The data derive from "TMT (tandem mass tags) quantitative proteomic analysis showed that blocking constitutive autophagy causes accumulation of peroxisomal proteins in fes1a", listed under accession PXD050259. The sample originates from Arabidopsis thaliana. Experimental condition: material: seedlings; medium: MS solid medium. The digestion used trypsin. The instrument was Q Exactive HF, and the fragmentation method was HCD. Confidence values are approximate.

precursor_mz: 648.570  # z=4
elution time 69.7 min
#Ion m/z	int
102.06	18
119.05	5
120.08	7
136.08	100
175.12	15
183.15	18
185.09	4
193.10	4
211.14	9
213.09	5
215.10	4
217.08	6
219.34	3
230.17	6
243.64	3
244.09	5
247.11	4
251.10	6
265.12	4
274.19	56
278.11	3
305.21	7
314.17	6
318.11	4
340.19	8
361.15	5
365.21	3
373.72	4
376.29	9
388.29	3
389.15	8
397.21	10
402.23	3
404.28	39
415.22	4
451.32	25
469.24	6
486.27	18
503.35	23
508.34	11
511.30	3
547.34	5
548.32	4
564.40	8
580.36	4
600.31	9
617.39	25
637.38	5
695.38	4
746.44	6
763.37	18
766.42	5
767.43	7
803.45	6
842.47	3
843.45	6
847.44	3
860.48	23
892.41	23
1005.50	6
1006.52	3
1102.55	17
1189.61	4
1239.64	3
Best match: (+304.21)-VVNEGGYTDYSPIEYNPDVR, probability 0.99
Mods: a TMTpro tag on the N-terminus
Monoisotopic mass: 2590.2512 Da
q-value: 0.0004
Neutral mass: 2590.251 Da
Fragment assignments: 175.12 y1, 274.19 y2, 486.27 y4, 243.64 y4 2+, 600.31 y5, 763.37 y6, 892.41 y7, 1005.50 y8, 1102.55 y9, 404.28 b1, 503.35 b2, 617.39 b3, 746.44 b4, 803.45 b5, 860.48 b6, 469.24 y4-NH3, 842.47 b6-H2O, 843.45 b6-NH3, 1006.52 b7-NH3, 376.29 a1, 183.15 internal PI-CO, 185.09 internal SP, 211.14 internal PI, 213.09 internal PD, 215.10 internal DV, 217.08 internal TD, 244.09 internal NE, 247.11 internal YT-H2O, 251.10 internal YS, 265.12 internal YT, 278.11 internal YN, 340.19 internal PIE, 102.06 imm(E), 136.08 imm(Y), 305.21 intact tag